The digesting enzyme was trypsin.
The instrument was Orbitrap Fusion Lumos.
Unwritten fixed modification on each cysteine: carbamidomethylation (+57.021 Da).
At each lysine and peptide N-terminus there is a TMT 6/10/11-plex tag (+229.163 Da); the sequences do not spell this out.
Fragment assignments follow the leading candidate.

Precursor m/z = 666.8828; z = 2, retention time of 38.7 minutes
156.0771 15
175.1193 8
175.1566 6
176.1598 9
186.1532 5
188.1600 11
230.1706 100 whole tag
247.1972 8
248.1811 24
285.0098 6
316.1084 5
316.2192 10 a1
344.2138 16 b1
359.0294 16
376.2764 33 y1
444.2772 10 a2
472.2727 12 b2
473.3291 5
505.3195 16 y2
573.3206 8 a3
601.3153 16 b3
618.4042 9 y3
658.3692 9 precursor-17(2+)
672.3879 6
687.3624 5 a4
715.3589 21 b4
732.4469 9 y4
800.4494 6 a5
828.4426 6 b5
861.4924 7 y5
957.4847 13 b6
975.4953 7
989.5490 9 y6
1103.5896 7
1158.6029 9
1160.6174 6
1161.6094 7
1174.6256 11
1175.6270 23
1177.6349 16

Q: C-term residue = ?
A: K, that is, lysine.

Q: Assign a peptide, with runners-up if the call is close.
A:
- NQENLEK, probability 0.99

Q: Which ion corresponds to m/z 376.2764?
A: What appears at m/z 376.2764 is y1, namely the last residue (K), charge 1+.

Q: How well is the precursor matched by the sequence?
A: Against the calculated m/z of 666.8798, the error is +4.5 ppm.

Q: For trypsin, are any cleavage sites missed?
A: The peptide contains none.

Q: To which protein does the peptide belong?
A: Uncharacterized protein C1orf21 homolog (Q8K207), residues 59 to 65.